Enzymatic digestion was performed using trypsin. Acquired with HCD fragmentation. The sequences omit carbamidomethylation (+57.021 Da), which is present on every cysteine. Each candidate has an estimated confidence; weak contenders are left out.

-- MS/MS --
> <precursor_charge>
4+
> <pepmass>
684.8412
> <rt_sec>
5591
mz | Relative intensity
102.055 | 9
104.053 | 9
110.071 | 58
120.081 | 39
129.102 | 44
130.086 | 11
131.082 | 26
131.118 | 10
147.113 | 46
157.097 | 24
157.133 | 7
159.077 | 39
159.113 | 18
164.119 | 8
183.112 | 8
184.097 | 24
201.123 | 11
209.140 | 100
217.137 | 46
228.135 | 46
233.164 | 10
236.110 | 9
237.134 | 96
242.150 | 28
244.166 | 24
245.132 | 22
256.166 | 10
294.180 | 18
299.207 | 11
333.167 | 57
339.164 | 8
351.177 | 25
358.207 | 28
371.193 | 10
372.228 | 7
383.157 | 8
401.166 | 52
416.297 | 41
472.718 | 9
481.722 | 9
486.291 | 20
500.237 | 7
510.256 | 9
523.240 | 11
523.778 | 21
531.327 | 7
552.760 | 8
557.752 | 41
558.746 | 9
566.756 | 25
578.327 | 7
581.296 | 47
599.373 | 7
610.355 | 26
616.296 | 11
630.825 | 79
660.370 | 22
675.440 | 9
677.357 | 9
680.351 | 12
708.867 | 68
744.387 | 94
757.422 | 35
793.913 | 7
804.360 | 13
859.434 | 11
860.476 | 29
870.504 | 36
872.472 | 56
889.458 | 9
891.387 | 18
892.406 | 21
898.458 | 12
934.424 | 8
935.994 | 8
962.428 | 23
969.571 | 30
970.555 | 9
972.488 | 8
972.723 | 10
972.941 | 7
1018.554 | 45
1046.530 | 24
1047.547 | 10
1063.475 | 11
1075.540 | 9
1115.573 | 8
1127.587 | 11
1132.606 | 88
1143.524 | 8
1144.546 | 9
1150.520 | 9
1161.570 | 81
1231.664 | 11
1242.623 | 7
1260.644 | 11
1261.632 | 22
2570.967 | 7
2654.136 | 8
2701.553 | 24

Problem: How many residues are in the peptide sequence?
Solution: Its length is 27 residues.

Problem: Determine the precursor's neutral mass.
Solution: The expression (m/z − 1.00728) × 4 evaluates to 2735.336 Da.

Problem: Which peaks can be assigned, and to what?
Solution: 102.055 (imm E), 104.053 (imm M), 129.102 (y1-H2O), 130.086 (y1-NH3), 131.082 (a2), 147.113 (y1), 159.077 (b2), 228.135 (VAG internal), 256.166 (GVV internal), 371.193 (GVVN(deam) internal), 401.166 (VN(deam)GE internal), 416.297 (y3), 472.718 (b10-H2O^2), 481.722 (b10^2), 523.240 (b11-H2O^2), 523.778 (y9^2), 531.327 (y4), 566.756 (b12-H2O^2), 581.296 (y10^2), 616.296 (b6), 630.825 (y11^2), 660.370 (y5), 680.351 (y12^2), 708.867 (y13^2), 744.387 (y14^2), 793.913 (y15^2), 804.360 (b8), 860.476 (y7), 891.387 (b9), 962.428 (b10), 972.488 (y8-NH3), 1046.530 (y9), 1063.475 (b11), 1144.546 (y10-NH3), 1150.520 (b12), 1161.570 (y10), 1242.623 (y11-H2O), 1260.644 (y11)

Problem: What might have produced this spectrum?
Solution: SAATREMGSATSVAGVVN(deam)GESLEDIRK (prob. 99%)

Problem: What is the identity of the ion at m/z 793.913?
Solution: Peak m/z 793.913 -> y15^2: the last 15 residues (VAGVVNGESLEDIRK), charge 2+.